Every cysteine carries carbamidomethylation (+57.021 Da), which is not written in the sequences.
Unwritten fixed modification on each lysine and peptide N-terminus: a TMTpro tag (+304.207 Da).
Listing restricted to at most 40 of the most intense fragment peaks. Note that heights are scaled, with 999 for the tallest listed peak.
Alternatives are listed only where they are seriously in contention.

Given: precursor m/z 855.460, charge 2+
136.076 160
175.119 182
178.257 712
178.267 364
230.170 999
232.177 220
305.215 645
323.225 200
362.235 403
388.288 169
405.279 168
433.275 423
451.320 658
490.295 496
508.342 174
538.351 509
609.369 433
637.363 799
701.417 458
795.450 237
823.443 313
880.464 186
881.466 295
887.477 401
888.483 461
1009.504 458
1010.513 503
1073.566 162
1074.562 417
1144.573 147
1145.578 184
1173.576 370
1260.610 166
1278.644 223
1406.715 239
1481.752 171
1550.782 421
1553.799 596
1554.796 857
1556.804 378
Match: GAGFWGEYSK
Reliability: almost certain, 99%
Calculated mass: 1708.9070 Da
Bond coverage: 9 of 9
Observed mass: 1708.905 Da
Stretches of unproven order: none
Fragment annotation: 451.320 = y1, 538.351 = y2, 701.417 = y3, 887.477 = y5, 1073.566 = y6, 362.235 = b1, 433.275 = b2, 490.295 = b3, 637.363 = b4, 823.443 = b5, 880.464 = b6, 1009.504 = b7, 1260.610 = y8-NH3, 405.279 = a2, 609.369 = a4, 795.450 = a5, 136.076 = Y immonium, 305.215 = tag ion, 1010.513 = b7 13C

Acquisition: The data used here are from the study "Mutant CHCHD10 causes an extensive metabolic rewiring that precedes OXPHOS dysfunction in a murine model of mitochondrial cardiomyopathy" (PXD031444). This sample is of Mus musculus origin. Sample details: material: heart. Protease used: trypsin. Fragment spectra were generated by HCD and measured on Orbitrap Fusion Lumos.